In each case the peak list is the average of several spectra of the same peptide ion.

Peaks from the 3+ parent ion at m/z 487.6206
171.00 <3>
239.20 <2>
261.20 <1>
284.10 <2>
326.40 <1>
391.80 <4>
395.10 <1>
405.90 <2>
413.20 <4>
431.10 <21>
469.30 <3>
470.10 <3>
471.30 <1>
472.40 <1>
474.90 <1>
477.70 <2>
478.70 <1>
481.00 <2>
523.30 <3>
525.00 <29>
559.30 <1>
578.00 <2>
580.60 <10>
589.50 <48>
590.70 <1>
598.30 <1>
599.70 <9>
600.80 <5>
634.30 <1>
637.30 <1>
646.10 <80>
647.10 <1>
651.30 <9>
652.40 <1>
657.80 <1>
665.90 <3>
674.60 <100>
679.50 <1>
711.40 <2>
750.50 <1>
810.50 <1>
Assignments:
ion	m/z
y4	523.30
y5	651.30
y10(2+)	589.50
y11(2+)	646.10
y11(3+)	431.10
y12(2+)	674.60
b2	171.00
b4	413.20
y9(2+) or b10-H2O(2+)	525.00
y10-H2O(2+) or y10-NH3(2+)	580.60
y5 iso1	652.40
Peptide candidates: {"LGLEGKLVQQFTK": "99%"}
Modifications: none; Theoretical neutral mass: 1459.8399 Da; Intensity explained: 84%; Order not shown by the fragments: G5-V8, Q10-K13

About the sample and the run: The biological material was derived from Escherichia coli. Spectra were acquired by CID fragmentation. Fragment tolerance: 0.5 m/z.